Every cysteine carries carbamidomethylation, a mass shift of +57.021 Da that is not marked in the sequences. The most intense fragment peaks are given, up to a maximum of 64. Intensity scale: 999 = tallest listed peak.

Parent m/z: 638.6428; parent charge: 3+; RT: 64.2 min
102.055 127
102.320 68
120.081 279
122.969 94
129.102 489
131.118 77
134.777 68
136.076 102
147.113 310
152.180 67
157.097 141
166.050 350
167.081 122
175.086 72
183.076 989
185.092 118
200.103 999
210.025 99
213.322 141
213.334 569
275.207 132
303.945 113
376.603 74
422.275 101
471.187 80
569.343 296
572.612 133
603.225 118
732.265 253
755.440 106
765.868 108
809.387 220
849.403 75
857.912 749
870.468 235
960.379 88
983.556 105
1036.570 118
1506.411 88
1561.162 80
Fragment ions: 147.113 = y1 +K | 275.207 = y2 +K | 422.275 = y3 +F | 569.343 = y4 +F | 755.440 = y6 +SV | 870.468 = y7 +D | 983.556 = y8 +L | 765.868 = y13(2+) | 809.387 = y14(2+) +S | 857.912 = y15(2+) +P | 200.103 = b2 +AQ | 129.102 = y1-18 | 849.403 = y15-17(2+) | 183.076 = b2-17 | 157.097 = internal PS-28 | 167.081 = internal PS-18 | 185.092 = internal PS | 603.225 = internal PSSSED | 102.055 = imm E | 120.081 = imm F
First choice: AQPSSSEDELDSVFFKK
Match probability: 0.99
Calculated mass: 1912.9054 Da
Matched intensity: 68%
Protein's organism: Mus musculus
Neutral mass: 1912.907 Da
Residues whose order the peaks leave open: A1-Q2, S5-E9, S12-V13

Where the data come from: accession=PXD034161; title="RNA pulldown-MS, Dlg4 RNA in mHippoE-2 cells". The material is from Mus musculus. Recorded for this sample: strain: mHippoE-2; material: hippocampal cell line lysate; extract: RNA pulldown, streptavidin-agarose, biotin elution. The proteins had been digested by trypsin. Analysis was carried out on Q Exactive HF.